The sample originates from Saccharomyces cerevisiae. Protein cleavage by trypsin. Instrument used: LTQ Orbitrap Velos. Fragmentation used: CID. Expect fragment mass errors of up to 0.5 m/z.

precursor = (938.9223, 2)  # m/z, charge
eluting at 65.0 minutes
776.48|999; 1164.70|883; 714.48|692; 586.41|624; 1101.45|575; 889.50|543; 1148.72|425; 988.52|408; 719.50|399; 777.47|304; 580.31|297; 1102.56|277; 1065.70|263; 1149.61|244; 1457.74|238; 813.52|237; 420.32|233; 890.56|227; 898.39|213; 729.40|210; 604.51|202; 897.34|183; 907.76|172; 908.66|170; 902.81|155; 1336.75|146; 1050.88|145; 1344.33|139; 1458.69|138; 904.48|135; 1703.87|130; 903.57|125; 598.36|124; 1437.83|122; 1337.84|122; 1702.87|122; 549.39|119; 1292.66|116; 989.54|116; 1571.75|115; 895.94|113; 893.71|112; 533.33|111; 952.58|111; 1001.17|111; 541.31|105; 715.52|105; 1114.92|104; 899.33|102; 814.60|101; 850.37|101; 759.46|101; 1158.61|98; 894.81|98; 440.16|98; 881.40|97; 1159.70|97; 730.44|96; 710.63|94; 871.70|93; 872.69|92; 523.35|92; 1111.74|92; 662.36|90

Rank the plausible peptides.
1) [-17.0265]-QNDVTGMC[+57.0215]VIGDALNMR [0.99]

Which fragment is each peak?
- y3, 420.32
- b4, 440.16
- b5-H2O, 523.35
- y4, 533.33
- b5, 541.31
- b6-H2O, 580.31
- y5-H2O, 586.41
- b6, 598.36
- y5, 604.51
- y6, 719.50
- b7, 729.40
- b7 iso1, 730.44
- y7-NH3, 759.46
- y7, 776.48
- y7 iso1, 777.47
- y8, 889.50
- y8 iso1, 890.56
- b9 or y9, 988.52
- b10, 1101.45
- b10 iso1, 1102.56
- y10, 1148.72
- y10 iso1, 1149.61
- b11, 1158.61
- y12, 1336.75
- y12 iso1, 1337.84
- y13, 1437.83
- b14, 1457.74
- b14 iso1, 1458.69
- b15, 1571.75
- b16, 1702.87
- b16 iso1, 1703.87

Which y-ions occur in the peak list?
y3, y4, y5, y6, y7, y8, y10, y12 and y13.

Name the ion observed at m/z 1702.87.
That's b16 at m/z 1702.87, in other words the first 16 residues (QNDVTGMCVIGDALNM), charge 1+.

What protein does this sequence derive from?
Squalene epoxidase ERG1 (ERG1, P32476), residues 324 to 340.

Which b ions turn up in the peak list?
b4, b5, b6, b7, b10, b11, b14, b15 and b16.